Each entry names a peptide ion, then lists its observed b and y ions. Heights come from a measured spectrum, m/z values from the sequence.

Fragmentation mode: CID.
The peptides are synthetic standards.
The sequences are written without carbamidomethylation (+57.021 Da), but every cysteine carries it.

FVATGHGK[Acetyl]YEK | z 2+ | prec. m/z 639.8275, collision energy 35
247.144	12	b2
276.155	2	y2
318.181	6	b3
402.206	8	y6++
419.229	2	b4
430.717	6	y7++
439.219	8	y3
476.250	3	b5
481.241	15	y8++
516.759	100	y9++
566.775	16	b10++
609.324	5	y4
613.309	14	b6
666.346	25	y5
670.331	2	b7
803.405	20	y6
840.436	8	b8
860.426	38	y7
961.474	27	y8
1003.500	6	b9
1032.511	44	y9
1131.579	1	y10
1132.542	15	b10

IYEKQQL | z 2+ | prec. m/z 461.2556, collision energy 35
260.160	2	y2
277.155	37	b2
388.219	2	y3
395.708	18	b6++
404.714	11	y6++
406.197	7	b3
516.314	15	y4
534.292	1	b4
645.357	100	y5
662.351	5	b5
790.409	11	b6
808.420	16	y6

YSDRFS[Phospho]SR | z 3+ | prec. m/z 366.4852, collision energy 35
175.119	4	y1
251.103	13	b2
262.151	8	y2
288.613	4	y4++
335.153	3	b5++
418.652	61	b6++
424.177	53	y6++
429.149	2	y3
462.168	3	b7++
467.693	100	y7++
522.231	3	b4
576.218	1	y4

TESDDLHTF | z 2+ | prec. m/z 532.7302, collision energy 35
166.086	1	y1
231.098	38	b2
267.134	3	y2
318.130	3	b3
404.193	6	y3
433.157	2	b4
450.191	10	b8++
482.206	1	y8++
517.277	8	y4
548.183	4	b5
632.304	4	y5
661.268	2	b6
747.331	7	y6
798.326	4	b7
834.363	100	y7
899.374	3	b8

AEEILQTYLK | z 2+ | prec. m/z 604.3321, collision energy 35
201.087	25	b2
260.197	11	y2
330.130	34	b3
383.229	2	y6++
423.260	24	y3
443.214	39	b4
504.292	9	y8++
524.308	49	y4
556.298	41	b5
568.814	3	y9++
652.366	73	y5
684.356	25	b6
765.451	100	y6
785.404	15	b7
878.535	43	y7
948.467	13	b8
1007.577	60	y8
1061.551	28	b9

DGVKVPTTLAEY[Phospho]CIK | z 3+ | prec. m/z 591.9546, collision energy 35
250.147	1	b5++
260.197	4	y2
272.124	10	b3
298.674	2	b6++
332.132	4	y4++
349.198	9	b7++
396.654	11	y5++
400.219	9	b4
420.228	14	y3
432.172	100	y6++
456.263	65	b9++
488.714	33	y7++
491.782	74	b10++
499.287	20	b5
539.238	23	y8++
556.303	34	b11++
638.288	8	y10++
663.257	39	y4
677.818	19	b12++
687.822	9	y11++
697.388	8	b7
751.870	14	y12++
757.833	11	b13++
792.300	77	y5
798.436	33	b8
801.404	3	y13++
814.375	30	b14++
829.915	6	y14++
863.337	73	y6
911.520	37	b9
976.421	5	y7
982.557	12	b10

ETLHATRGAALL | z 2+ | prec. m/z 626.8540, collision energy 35
231.098	1	b2
245.186	1	y2
316.223	2	y3
327.166	1	b6++
344.182	2	b3
405.217	1	b7++
433.728	3	b8++
444.282	1	y5
455.267	17	y9++
469.246	18	b9++
481.241	11	b4
504.765	100	b10++
511.809	4	y10++
552.278	13	b5
561.307	70	b11++
562.333	12	y11++
600.383	6	y6
653.325	2	b6
701.430	9	y7
772.468	20	y8
809.426	5	b7
866.448	2	b8
909.526	14	y9
937.485	4	b9
1008.522	8	b10
1121.606	1	b11

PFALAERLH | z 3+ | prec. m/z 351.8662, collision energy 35
156.077	15	y1
213.135	5	y3++
245.128	11	b2
269.161	4	y2
277.656	4	y4++
313.174	8	y5++
316.166	8	b3
369.716	29	y6++
393.219	11	b7++
405.235	57	y7++
425.262	7	y3
429.250	5	b4
449.761	14	b8++
478.769	100	y8++
500.287	5	b5
554.305	8	y4
625.342	19	y5
738.426	7	y6